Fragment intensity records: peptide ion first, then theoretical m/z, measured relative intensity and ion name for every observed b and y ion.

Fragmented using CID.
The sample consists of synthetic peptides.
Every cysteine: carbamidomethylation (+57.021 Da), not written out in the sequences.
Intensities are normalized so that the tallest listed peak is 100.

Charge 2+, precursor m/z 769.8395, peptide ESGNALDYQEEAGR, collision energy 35
232.140	6	y2
303.178	8	y3
388.146	2	b4
432.220	12	y4
459.183	4	b5
561.263	21	y5
572.267	10	b6
633.291	2	y11²⁺
661.802	9	y12²⁺
687.294	8	b7
689.321	29	y6
705.318	1	y13²⁺
850.358	5	b8
852.385	43	y7
967.412	100	y8
978.416	4	b9
1080.496	52	y9
1107.459	2	b10
1151.533	14	y10
1236.501	4	b11
1265.576	1	y11
1307.539	6	b12
1322.597	2	y12
1364.560	1	b13

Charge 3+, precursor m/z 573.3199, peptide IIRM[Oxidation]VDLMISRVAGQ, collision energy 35
204.098	8	y2
275.135	3	y3
365.714	4	y7²⁺
374.203	2	y4
429.249	1	b7²⁺
431.234	2	y8²⁺
487.776	4	y9²⁺
494.770	7	b8²⁺
530.305	6	y5
545.290	7	y10²⁺
551.312	14	b9²⁺
594.824	2	y11²⁺
617.337	13	y6
672.878	7	b11²⁺
722.412	18	b12²⁺
730.421	10	y7
744.407	2	b6
746.392	4	y13²⁺
757.931	100	b13²⁺
786.442	17	b14²⁺
857.491	2	b7
861.461	2	y8
988.532	4	b8

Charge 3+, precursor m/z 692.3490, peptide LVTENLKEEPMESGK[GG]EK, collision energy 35
213.160	4	b2
276.155	1	y2
314.207	1	b3
443.250	1	b4
464.261	1	b8²⁺
510.245	46	y8²⁺
518.293	3	y3
528.782	3	b9²⁺
557.293	1	b5
574.766	2	y9²⁺
575.315	11	y4
577.309	8	b10²⁺
639.288	2	y10²⁺
642.829	3	b11²⁺
662.347	22	y5
670.377	6	b6
703.335	6	y11²⁺
707.350	2	b12²⁺
750.866	3	b13²⁺
759.877	8	y12²⁺
791.389	15	y6
798.472	2	b7
816.898	18	y13²⁺
881.420	7	y14²⁺
922.430	9	y7
927.515	2	b8
931.944	100	y15²⁺
964.967	4	b16²⁺
981.478	5	y16²⁺
1019.483	9	y8
1056.557	14	b9